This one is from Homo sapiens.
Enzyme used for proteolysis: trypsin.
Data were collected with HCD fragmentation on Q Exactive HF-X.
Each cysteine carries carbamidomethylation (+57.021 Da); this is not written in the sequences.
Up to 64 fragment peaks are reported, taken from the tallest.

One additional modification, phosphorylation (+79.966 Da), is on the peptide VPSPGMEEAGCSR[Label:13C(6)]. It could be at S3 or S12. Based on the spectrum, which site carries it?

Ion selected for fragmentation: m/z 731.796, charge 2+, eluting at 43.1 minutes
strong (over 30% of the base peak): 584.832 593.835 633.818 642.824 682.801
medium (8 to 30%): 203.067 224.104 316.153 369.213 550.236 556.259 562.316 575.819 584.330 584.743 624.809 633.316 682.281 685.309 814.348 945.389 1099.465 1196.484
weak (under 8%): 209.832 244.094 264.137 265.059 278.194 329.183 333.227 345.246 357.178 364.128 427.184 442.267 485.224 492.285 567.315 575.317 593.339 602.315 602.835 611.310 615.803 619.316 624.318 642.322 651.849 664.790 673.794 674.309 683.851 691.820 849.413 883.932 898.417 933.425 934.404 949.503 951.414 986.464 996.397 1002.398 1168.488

The modification is on S3: VPS[Phospho]PGMEEAGCSR[Label:13C(6)]. With the modification on S3 there is a fit to y10^2 at 550.236, y8 at 945.389 and y10 at 1099.465; with it on S12 there is not.

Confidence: very high, 99%
Peaks accounted for: precursor-H3PO4^2 at 682.801 | y10 at 1099.465 | y10^2 at 550.236 | y8 at 945.389 | y11-H3PO4^2 at 584.743 | y7 at 814.348 | y6 at 685.309 | y5 at 556.259 | b3 at 364.128 | y11-H3PO4 at 1168.488 | y4 at 485.224